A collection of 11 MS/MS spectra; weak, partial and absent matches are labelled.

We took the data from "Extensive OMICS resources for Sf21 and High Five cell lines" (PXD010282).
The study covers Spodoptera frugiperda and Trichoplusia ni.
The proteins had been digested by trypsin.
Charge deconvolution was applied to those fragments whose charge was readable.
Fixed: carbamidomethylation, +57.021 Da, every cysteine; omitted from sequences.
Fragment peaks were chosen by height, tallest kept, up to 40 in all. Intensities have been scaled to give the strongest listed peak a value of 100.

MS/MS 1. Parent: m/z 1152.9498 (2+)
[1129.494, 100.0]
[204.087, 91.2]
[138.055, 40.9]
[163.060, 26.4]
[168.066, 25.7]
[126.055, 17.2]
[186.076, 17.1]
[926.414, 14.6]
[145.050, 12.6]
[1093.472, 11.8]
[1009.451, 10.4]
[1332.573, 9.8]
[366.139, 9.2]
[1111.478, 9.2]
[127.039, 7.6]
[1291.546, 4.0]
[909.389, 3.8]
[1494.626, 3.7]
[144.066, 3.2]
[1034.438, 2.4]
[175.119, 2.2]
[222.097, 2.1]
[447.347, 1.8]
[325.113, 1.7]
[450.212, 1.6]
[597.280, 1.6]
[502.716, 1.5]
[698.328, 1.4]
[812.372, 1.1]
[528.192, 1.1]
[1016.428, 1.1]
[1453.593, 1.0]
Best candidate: N(HexNAc2Hex6)NTFSGMR (90%)
Elemental formula: C89H145N15O53S; Calculated monoisotopic mass: 2303.8833 Da; Neutral mass: 2303.885 Da
Marked peaks:
  175.119 y1
  450.212 y4
  597.280 y5
  698.328 y6
  812.372 y7
  138.055 ox HexNAc fragment
  144.066 ox HexNAc fragment
  168.066 ox HexNAc-2H2O
  186.076 ox HexNAc-H2O
  204.087 ox HexNAc
  366.139 ox HexHexNAc
  528.192 ox Hex2HexNAc
  926.414 Y0
  1129.494 Y1
  1332.573 Y2
  1494.626 Y3

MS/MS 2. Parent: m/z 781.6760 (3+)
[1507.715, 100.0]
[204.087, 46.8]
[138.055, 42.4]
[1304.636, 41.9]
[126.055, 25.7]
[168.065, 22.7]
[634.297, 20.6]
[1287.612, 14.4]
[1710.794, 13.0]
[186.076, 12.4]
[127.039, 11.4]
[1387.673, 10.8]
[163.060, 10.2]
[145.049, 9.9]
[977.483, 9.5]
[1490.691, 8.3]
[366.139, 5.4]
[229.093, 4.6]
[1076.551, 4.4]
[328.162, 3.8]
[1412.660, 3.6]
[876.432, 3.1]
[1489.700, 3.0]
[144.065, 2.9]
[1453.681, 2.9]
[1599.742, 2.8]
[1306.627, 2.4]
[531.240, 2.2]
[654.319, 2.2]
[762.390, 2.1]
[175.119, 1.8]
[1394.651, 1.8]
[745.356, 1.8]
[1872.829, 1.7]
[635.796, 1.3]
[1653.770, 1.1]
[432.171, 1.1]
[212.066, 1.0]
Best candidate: NN(HexNAc2Hex3Fuc1)VTNKPCTTR (90%)
Elemental formula: C91H155N21O48S; Calculated monoisotopic mass: 2342.0054 Da; Neutral mass: 2342.006 Da
Marked peaks:
  175.119 y1
  634.297 y5
  762.390 y6
  876.432 y7
  977.483 y8
  1076.551 y9
  229.093 b2
  328.162 b3
  212.066 b2-NH3
  654.319 b6-NH3
  138.055 ox HexNAc fragment
  144.065 ox HexNAc fragment
  168.065 ox HexNAc-2H2O
  186.076 ox HexNAc-H2O
  204.087 ox HexNAc
  366.139 ox HexHexNAc
  1304.636 Y0
  1507.715 Y1
  1653.770 Y1+Fuc
  1710.794 Y2

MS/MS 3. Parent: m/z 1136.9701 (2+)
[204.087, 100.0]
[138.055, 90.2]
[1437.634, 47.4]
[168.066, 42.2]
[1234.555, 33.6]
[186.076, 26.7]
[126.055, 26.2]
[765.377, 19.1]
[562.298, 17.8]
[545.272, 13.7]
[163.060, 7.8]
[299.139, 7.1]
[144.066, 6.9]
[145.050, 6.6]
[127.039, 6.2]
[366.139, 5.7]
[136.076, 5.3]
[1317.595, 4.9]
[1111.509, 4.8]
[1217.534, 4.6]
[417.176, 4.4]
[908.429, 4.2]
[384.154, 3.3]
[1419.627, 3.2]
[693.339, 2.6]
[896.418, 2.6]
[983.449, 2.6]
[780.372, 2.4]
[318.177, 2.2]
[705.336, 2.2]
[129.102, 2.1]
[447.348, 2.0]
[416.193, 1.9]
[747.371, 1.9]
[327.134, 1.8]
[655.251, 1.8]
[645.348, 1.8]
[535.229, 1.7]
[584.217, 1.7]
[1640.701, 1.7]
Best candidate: YYGASMPFGNK with an N-glycan of about 1038 Da, composition not settled (90%)
Neutral mass: 2271.926 Da
Marked peaks:
  318.177 y3
  562.298 y5
  693.339 y6
  780.372 y7
  908.429 y9
  327.134 b2
  384.154 b3
  129.102 y1-H2O
  545.272 y5-NH3
  655.251 b6-H2O
  299.139 a2
  138.055 ox HexNAc fragment
  144.066 ox HexNAc fragment
  168.066 ox HexNAc-2H2O
  186.076 ox HexNAc-H2O
  204.087 ox HexNAc
  366.139 ox HexHexNAc
  1234.555 Y0
  1437.634 Y1
  1640.701 Y2
  416.193 internal PFGN
  136.076 imm. Y

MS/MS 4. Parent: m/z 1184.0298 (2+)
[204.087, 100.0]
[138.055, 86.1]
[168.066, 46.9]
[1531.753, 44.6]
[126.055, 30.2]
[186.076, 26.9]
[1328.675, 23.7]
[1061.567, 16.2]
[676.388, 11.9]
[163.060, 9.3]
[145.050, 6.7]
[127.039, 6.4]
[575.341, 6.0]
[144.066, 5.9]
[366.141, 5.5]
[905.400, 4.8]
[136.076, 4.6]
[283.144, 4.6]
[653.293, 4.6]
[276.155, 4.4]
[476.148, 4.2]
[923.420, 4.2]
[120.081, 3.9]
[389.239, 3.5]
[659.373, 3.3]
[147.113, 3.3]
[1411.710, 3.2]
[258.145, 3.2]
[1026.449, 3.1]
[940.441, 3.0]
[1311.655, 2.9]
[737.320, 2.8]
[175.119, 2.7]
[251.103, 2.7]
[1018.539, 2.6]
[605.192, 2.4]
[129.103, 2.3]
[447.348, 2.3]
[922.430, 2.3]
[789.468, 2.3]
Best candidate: YFDNITSVIEK plus an N-glycan near 1038 Da; its composition is open (90%)
Neutral mass: 2366.045 Da
Marked peaks:
  147.113 y1
  276.155 y2
  389.239 y3
  575.341 y5
  676.388 y6
  789.468 y7
  1018.539 y9
  653.293 b5
  940.441 b8
  129.103 y1-H2O
  258.145 y2-H2O
  737.320 b6-NH3
  922.430 b8-H2O
  923.420 b8-NH3
  283.144 a2
  138.055 ox HexNAc fragment
  144.066 ox HexNAc fragment
  168.066 ox HexNAc-2H2O
  186.076 ox HexNAc-H2O
  204.087 ox HexNAc
  366.141 ox HexHexNAc
  1328.675 Y0
  1531.753 Y1
  120.081 imm. F
  136.076 imm. Y

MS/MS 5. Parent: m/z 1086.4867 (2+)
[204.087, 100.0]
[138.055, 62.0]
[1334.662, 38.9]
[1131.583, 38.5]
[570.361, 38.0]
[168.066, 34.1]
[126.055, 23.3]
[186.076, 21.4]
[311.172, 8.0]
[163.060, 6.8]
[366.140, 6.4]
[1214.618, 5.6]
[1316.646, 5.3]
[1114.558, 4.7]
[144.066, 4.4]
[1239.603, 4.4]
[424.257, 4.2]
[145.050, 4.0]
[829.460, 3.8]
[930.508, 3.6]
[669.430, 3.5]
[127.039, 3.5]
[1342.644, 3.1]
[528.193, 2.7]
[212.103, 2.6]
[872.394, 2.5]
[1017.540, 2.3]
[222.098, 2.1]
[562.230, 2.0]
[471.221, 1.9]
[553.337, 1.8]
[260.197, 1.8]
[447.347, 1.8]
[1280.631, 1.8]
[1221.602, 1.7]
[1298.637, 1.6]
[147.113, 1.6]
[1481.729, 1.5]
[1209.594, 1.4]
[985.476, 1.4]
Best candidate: N(HexNAc2Hex3Fuc1)STCVPNVIK via the M+2 peak (90%)
Elemental formula: C87H148N16O45S; Calculated monoisotopic mass: 2168.9505 Da; Organism: Spodoptera frugiperda; Neutral mass: 2170.959 Da (M+2 peak)
Marked peaks:
  147.113 y1
  260.197 y2
  570.361 y5
  669.430 y6
  829.460 y7
  930.508 y8
  1017.540 y9
  562.230 b5
  872.394 b8
  985.476 b9
  553.337 y5-NH3
  138.055 ox HexNAc fragment
  144.066 ox HexNAc fragment
  168.066 ox HexNAc-2H2O
  186.076 ox HexNAc-H2O
  204.087 ox HexNAc
  366.140 ox HexHexNAc
  528.193 ox Hex2HexNAc
  1131.583 Y0
  1334.662 Y1
  212.103 internal PN
  311.172 internal VPN
  424.257 internal PNVI

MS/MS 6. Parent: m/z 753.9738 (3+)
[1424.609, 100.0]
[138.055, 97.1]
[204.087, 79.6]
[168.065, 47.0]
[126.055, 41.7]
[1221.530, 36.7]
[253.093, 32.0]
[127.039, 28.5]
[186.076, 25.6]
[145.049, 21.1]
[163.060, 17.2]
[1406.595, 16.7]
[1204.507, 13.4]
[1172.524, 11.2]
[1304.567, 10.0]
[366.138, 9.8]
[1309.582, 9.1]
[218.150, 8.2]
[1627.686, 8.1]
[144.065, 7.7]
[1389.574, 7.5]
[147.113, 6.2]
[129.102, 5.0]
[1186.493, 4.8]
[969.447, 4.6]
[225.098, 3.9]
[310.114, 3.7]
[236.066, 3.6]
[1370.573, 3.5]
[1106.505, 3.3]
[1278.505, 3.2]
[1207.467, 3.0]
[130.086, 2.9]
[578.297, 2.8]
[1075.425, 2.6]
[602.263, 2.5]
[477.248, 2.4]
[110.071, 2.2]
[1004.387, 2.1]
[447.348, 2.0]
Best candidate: DHGGNYTCVAK, glycosylated (about 1038 Da of glycan, composition uncertain) (90%)
Neutral mass: 2258.900 Da
Marked peaks:
  147.113 y1
  218.150 y2
  477.248 y4
  578.297 y5
  969.447 y9
  1106.505 y10
  253.093 b2
  310.114 b3
  1004.387 b9
  1075.425 b10
  129.102 y1-H2O
  130.086 y1-NH3
  225.098 a2
  138.055 ox HexNAc fragment
  144.065 ox HexNAc fragment
  168.065 ox HexNAc-2H2O
  186.076 ox HexNAc-H2O
  204.087 ox HexNAc
  366.138 ox HexHexNAc
  1221.530 Y0
  1424.609 Y1
  1627.686 Y2
  110.071 imm. H

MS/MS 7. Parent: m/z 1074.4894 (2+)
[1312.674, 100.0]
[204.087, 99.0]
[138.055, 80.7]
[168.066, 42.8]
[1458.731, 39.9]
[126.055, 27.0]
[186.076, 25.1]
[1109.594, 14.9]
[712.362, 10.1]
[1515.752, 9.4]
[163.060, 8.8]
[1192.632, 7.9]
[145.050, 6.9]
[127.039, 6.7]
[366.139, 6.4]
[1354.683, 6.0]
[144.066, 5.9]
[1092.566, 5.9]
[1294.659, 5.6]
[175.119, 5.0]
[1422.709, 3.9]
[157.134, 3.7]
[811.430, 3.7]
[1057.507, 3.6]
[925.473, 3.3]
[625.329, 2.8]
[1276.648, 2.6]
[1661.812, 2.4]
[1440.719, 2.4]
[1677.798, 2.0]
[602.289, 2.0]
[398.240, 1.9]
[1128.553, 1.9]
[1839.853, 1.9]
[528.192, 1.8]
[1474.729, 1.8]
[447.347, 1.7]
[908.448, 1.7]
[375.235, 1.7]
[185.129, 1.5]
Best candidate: AIN(HexNAc2Hex3Fuc1)VSSYTVR (90%)
Elemental formula: C88H146N16O45; Calculated monoisotopic mass: 2146.9628 Da; Neutral mass: 2146.964 Da
Marked peaks:
  175.119 y1
  375.235 y3
  625.329 y5
  712.362 y6
  811.430 y7
  925.473 y8
  185.129 b2
  398.240 b4
  908.448 y8-NH3
  157.134 a2
  138.055 ox HexNAc fragment
  144.066 ox HexNAc fragment
  168.066 ox HexNAc-2H2O
  186.076 ox HexNAc-H2O
  204.087 ox HexNAc
  366.139 ox HexHexNAc
  528.192 ox Hex2HexNAc
  1109.594 Y0
  1312.674 Y1
  1458.731 Y1+Fuc
  1515.752 Y2
  1661.812 Y2+Fuc
  1677.798 Y3
  1839.853 Y4

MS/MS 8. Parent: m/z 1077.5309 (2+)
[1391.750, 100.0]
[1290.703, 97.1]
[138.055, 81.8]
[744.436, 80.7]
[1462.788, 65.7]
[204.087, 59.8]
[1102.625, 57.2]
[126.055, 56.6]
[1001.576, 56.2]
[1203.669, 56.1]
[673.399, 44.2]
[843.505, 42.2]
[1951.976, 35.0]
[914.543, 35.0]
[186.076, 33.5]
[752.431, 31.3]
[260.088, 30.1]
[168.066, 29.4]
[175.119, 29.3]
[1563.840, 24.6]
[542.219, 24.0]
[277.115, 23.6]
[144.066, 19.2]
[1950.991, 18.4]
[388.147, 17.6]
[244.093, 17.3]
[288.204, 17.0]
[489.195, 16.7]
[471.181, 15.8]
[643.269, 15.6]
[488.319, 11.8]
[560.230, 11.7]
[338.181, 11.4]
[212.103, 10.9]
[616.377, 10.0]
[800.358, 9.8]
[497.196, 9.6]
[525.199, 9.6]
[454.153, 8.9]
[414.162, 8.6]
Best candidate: SGDQTATSTTSAVAGGATVLR, carrying O-linked sugar of composition HexNAc1 (+203.079 Da) at an undetermined site (90%)
Neutral mass: 2153.047 Da
Marked peaks:
  175.119 y1
  288.204 y2
  488.319 y4
  616.377 y6
  673.399 y7
  744.436 y8
  843.505 y9
  914.543 y10
  1001.576 y11
  1102.625 y12
  1203.669 y13
  1290.703 y14
  1391.750 y15
  1462.788 y16
  1563.840 y17
  260.088 b3
  388.147 b4
  489.195 b5
  560.230 b6
  471.181 b5-H2O
  542.219 b6-H2O
  643.269 b7-H2O
  138.055 ox HexNAc fragment
  144.066 ox HexNAc fragment
  168.066 ox HexNAc-2H2O
  186.076 ox HexNAc-H2O
  204.087 ox HexNAc
  1950.991 Y0
  244.093 internal DQ

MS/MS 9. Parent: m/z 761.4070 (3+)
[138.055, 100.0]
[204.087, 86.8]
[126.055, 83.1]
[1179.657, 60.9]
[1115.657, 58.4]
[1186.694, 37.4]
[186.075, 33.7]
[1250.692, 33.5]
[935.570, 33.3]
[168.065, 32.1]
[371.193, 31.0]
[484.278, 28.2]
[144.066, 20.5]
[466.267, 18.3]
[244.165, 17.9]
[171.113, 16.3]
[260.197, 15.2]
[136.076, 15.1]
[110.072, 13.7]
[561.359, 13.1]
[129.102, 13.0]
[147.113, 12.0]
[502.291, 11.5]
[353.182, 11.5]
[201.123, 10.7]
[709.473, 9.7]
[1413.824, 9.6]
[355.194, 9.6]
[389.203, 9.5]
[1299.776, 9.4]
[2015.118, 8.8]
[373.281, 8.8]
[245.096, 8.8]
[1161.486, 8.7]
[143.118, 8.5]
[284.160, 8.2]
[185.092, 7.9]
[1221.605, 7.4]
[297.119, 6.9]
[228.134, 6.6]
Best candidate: unassigned
Neutral mass: 2281.199 Da

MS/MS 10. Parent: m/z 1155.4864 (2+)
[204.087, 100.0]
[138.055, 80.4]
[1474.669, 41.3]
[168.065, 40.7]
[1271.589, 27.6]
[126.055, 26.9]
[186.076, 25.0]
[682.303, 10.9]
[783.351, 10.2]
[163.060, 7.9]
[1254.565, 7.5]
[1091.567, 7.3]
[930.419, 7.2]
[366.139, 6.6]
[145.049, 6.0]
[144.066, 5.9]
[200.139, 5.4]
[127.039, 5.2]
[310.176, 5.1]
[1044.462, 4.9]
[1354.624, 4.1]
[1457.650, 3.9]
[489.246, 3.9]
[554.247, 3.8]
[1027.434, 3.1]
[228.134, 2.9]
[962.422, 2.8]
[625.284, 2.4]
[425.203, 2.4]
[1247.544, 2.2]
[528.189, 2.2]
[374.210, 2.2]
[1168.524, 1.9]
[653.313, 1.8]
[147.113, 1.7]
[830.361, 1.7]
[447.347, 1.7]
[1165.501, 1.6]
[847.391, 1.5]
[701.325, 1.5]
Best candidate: NLN(HexNAc2Hex3Fuc1)FTGAEDYK (90%)
Elemental formula: C96H148N16O49; Calculated monoisotopic mass: 2308.9581 Da; Neutral mass: 2308.958 Da
Marked peaks:
  147.113 y1
  310.176 y2
  425.203 y3
  554.247 y4
  625.284 y5
  682.303 y6
  783.351 y7
  930.419 y8
  1044.462 y9
  228.134 b2
  489.246 b4
  847.391 b8
  962.422 b9
  1027.434 y9-NH3
  701.325 b7-NH3
  830.361 b8-NH3
  200.139 a2
  138.055 ox HexNAc fragment
  144.066 ox HexNAc fragment
  168.065 ox HexNAc-2H2O
  186.076 ox HexNAc-H2O
  204.087 ox HexNAc
  366.139 ox HexHexNAc
  528.189 ox Hex2HexNAc
  1271.589 Y0
  1474.669 Y1

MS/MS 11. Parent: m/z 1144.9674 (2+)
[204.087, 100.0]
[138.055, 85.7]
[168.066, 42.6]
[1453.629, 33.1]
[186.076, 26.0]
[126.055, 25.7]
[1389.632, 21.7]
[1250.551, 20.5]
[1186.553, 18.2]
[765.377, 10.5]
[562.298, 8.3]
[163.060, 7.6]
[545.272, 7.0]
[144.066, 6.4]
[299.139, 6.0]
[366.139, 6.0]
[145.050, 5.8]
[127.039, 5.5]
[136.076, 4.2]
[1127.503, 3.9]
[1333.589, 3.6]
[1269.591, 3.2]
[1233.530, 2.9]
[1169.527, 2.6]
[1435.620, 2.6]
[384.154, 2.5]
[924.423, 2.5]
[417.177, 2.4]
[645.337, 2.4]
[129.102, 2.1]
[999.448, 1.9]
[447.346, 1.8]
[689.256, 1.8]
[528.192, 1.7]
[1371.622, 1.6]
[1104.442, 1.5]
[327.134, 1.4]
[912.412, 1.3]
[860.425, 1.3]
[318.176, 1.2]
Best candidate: YYGASM(ox)PFGN(HexNAc2Hex3Fuc1)K (90%)
Elemental formula: C97H145N15O46S; Calculated monoisotopic mass: 2287.9189 Da; Neutral mass: 2287.920 Da
Marked peaks:
  318.176 y3
  562.298 y5
  924.423 y9
  327.134 b2
  384.154 b3
  689.256 b6
  1104.442 b10
  129.102 y1-H2O
  545.272 y5-NH3
  645.337 y6-CH4SO
  860.425 y9-CH4SO
  299.139 a2
  138.055 ox HexNAc fragment
  144.066 ox HexNAc fragment
  168.066 ox HexNAc-2H2O
  186.076 ox HexNAc-H2O
  204.087 ox HexNAc
  366.139 ox HexHexNAc
  528.192 ox Hex2HexNAc
  1250.551 Y0
  1453.629 Y1
  136.076 imm. Y